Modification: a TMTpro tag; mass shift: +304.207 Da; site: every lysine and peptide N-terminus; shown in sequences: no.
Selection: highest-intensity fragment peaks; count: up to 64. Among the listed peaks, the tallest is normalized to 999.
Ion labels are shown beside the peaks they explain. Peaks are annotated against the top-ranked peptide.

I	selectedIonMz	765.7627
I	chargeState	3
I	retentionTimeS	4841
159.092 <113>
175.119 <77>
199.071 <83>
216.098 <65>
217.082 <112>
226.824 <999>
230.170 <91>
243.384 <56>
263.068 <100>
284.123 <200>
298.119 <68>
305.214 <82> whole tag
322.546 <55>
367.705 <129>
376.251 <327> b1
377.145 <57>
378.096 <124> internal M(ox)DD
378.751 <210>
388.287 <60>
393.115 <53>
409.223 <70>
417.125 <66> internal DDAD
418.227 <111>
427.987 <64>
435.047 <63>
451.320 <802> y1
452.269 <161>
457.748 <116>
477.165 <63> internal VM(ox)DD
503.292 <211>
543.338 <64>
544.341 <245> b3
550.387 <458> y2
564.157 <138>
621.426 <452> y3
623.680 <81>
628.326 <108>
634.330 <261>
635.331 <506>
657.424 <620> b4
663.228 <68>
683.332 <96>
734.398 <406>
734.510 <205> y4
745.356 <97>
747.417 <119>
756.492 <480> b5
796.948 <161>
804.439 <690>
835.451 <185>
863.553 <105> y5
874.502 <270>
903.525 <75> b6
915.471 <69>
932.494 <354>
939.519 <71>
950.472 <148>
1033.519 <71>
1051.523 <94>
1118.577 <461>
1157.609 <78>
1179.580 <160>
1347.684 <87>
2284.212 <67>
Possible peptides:
1. APAIVM(ox)DDADLELAVK, 0.99
Molecular formula: C89[13C]14H173N19[15N]4O32S; Share of listed intensity explained: 33%; Precursor neutral mass: 2294.266 Da; Order not shown by the fragments: P2-A3, D7-L11
Probably co-isolated: DSQVTDTQWQGLMSQLR [z=3] - y1 = 175.12; y4 = 503.29; y5 = 634.33; b3 = 635.33; b4 = 734.40; y6 = 747.42; y7 = 804.44; b5 = 835.45; y8 = 932.49; b6 = 950.47; b7 = 1051.52; y9 = 1118.58; b8 = 1179.58; y11 = 1347.68

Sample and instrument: The protein sample was treated with trypsin for digestion. The data come from Orbitrap Fusion Lumos.